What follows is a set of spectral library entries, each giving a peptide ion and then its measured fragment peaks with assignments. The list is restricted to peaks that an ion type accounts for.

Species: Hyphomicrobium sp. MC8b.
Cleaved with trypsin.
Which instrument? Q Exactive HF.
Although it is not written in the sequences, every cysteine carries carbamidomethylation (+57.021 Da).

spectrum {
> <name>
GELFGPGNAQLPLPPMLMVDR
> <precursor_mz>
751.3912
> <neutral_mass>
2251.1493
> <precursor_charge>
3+
mass/charge | Abundance | label
--- | --- | ---
175.119 | 48 | y1
183.149 | 20 | LP-CO internal
187.071 | 24 | b2
201.105 | 11 | PM-CO internal
211.144 | 11 | LP internal
229.101 | 14 | PM internal
269.125 | 12 | PGN internal
300.155 | 21 | b3
326.147 | 13 | GPGN internal
340.163 | 7 | PGNA internal
342.185 | 8 | PML internal
431.220 | 24 | y7++
439.236 | 9 | LPPM internal
468.220 | 9 | PGNAQ internal
479.746 | 62 | y8++
520.255 | 13 | y4
570.279 | 8 | PPMLM internal
633.342 | 25 | y5
764.383 | 26 | y6
861.434 | 73 | y7
941.467 | 14 | y8-NH3
958.485 | 100 | y8
971.464 | 9 | b10
1168.623 | 62 | y10
}
Confidence: near certain

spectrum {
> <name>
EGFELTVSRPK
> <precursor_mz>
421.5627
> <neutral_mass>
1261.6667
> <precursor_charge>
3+
mass/charge | Abundance | label
--- | --- | ---
102.055 | 12 | a1
120.081 | 100 | imm. F
129.102 | 5 | y1-H2O
147.113 | 4 | y1
169.061 | 8 | b2-H2O
173.128 | 17 | TV-CO internal
177.102 | 13 | GF-CO internal
187.144 | 5 | LT-CO internal
197.128 | 8 | LT-H2O internal
201.123 | 3 | TV internal
205.098 | 3 | GF internal
215.139 | 12 | LT internal
226.156 | 3 | y2-H2O
244.166 | 5 | y2
249.124 | 5 | FE-CO internal
277.118 | 9 | FE internal
343.208 | 3 | VSR internal
400.267 | 3 | y3
444.255 | 3 | TVSR internal
470.275 | 3 | y4-NH3
487.298 | 36 | y4
586.366 | 21 | y5
687.414 | 19 | y6
800.499 | 3 | y7
}
Confidence: near certain